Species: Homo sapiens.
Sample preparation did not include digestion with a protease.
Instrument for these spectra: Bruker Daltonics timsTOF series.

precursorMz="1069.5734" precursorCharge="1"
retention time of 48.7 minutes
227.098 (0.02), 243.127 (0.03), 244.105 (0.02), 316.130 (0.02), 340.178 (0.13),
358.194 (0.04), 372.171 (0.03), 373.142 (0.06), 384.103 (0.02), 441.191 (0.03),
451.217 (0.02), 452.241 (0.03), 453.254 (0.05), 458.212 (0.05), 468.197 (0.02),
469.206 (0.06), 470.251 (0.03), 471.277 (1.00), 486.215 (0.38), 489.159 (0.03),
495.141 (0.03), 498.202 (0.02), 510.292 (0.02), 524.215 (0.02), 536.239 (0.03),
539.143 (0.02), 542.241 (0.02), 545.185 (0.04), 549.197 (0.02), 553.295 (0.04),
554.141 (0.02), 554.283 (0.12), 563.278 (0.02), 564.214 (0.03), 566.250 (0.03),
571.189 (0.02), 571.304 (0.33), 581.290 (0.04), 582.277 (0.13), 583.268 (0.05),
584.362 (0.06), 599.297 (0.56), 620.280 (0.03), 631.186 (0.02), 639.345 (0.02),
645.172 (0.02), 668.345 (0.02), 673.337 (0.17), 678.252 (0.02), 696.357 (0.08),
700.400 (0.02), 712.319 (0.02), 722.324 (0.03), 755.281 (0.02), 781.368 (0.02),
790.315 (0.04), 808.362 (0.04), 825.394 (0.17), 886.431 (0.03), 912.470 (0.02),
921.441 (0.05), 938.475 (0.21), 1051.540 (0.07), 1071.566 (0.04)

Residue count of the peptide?
Length: 9 residues.

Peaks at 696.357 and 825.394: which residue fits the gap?
The step is 129.037; glutamate (E) has residue mass 129.043 and matches it.

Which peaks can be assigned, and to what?
227.098 (internal PE) | 243.127 (b2) | 340.178 (internal IPE) | 372.171 (b3) | 468.197 (b4-H2O) | 471.277 (y4) | 486.215 (b4) | 571.304 (a5) | 581.290 (b5-H2O) | 582.277 (b5-NH3) | 584.362 (y5) | 599.297 (b5) | 696.357 (b6) | 808.362 (b7-NH3) | 825.394 (b7) | 921.441 (b8-NH3) | 938.475 (b8) | 1051.540 (precursor-H2O)

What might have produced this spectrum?
1) IEENIPELL (very strong)

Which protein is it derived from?
Nuclear RNA export factor 1 (NXF1, Q9UBU9), residues 260 to 268.

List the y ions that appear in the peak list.
y4 and y5.

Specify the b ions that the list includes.
b2, b3, b4, b5, b6, b7 and b8.